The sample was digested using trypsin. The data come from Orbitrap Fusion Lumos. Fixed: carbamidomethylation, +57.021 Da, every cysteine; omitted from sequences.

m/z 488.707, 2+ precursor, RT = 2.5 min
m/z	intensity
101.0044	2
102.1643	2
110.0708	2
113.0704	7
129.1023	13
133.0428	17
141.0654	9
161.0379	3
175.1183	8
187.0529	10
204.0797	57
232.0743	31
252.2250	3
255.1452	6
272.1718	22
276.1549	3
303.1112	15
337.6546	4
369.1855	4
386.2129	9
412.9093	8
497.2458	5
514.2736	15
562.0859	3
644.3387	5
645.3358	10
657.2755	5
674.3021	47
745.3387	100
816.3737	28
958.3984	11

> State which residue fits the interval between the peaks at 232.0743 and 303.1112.
The observed gap, 71.0369, agrees with the residue mass of alanine (A), 71.0371.

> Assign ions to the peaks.
175.1183,y1 +R
272.1718,y2 +P
386.2129,y3 +N
514.2736,y4 +Q
674.3021,y5 +C
337.6546,y5++
745.3387,y6 +A
816.3737,y7 +A
232.0743,b2 +CA
303.1112,b3 +A
255.1452,y2-NH3
369.1855,y3-NH3
497.2458,y4-NH3
657.2755,y5-NH3
133.0428,a1
204.0797,a2

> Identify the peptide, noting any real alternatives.
CAACQNPR
Assignment confidence: near certain, 99%
Other candidates: none close